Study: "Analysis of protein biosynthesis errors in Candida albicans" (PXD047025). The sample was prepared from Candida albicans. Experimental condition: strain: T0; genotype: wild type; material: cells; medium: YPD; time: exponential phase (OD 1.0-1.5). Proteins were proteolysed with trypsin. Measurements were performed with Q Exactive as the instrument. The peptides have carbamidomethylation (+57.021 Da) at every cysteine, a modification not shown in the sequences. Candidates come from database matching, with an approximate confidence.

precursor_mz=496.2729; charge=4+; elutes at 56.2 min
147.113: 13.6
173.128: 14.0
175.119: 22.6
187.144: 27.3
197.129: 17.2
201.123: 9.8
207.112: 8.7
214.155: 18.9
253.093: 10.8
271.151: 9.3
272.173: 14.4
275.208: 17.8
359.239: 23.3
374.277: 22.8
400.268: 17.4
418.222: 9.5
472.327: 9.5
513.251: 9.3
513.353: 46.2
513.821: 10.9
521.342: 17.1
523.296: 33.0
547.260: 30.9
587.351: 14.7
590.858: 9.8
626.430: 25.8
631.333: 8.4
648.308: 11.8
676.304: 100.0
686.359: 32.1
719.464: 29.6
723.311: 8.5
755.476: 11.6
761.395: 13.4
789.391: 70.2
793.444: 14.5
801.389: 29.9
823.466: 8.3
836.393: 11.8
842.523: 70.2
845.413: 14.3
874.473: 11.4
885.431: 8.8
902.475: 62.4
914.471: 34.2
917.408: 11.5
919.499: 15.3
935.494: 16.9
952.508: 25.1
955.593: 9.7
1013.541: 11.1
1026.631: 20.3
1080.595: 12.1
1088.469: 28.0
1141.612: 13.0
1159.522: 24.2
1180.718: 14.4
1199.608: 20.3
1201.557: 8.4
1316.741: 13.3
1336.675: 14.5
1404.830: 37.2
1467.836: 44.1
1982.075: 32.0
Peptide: NRFEEIIKETSNFVKK [99%]
Chemical formula: C89H144N24O27
Theoretical neutral mass: 1981.0633 Da
Bond coverage: 12 of 15
Protein match: Elongation factor 1-alpha 1 (TEF1, P0CY35)
Taxon: Candida albicans
Precursor neutral mass: 1981.062 Da
Labelled peaks:
147.113: 13.6 y1
173.128: 14.0 ?
175.119: 22.6 ?
187.144: 27.3 ?
197.129: 17.2 ?
201.123: 9.8 ?
207.112: 8.7 ?
214.155: 18.9 ?
253.093: 10.8 ?
271.151: 9.3 b2
272.173: 14.4 ?
275.208: 17.8 y2
359.239: 23.3 ?
374.277: 22.8 y3
400.268: 17.4 ?
418.222: 9.5 b3
472.327: 9.5 ?
513.251: 9.3 ?
513.353: 46.2 ?
513.821: 10.9 ?
521.342: 17.1 y4
523.296: 33.0 ?
547.260: 30.9 b4
587.351: 14.7 ?
590.858: 9.8 ?
626.430: 25.8 ?
631.333: 8.4 ?
648.308: 11.8 a5
676.304: 100.0 b5
686.359: 32.1 ?
719.464: 29.6 ?
723.311: 8.5 ?
755.476: 11.6 ?
761.395: 13.4 a6
789.391: 70.2 b6
793.444: 14.5 ?
801.389: 29.9 ?
823.466: 8.3 y7
836.393: 11.8 ?
842.523: 70.2 ?
845.413: 14.3 ?
874.473: 11.4 a7
885.431: 8.8 ?
902.475: 62.4 b7
914.471: 34.2 ?
917.408: 11.5 ?
919.499: 15.3 ?
935.494: 16.9 y8-NH3
952.508: 25.1 y8
955.593: 9.7 ?
1013.541: 11.1 b8-NH3
1026.631: 20.3 ?
1080.595: 12.1 y9
1088.469: 28.0 ?
1141.612: 13.0 b9-H2O
1159.522: 24.2 ?
1180.718: 14.4 ?
1199.608: 20.3 ?
1201.557: 8.4 ?
1316.741: 13.3 ?
1336.675: 14.5 ?
1404.830: 37.2 ?
1467.836: 44.1 ?
1982.075: 32.0 precursor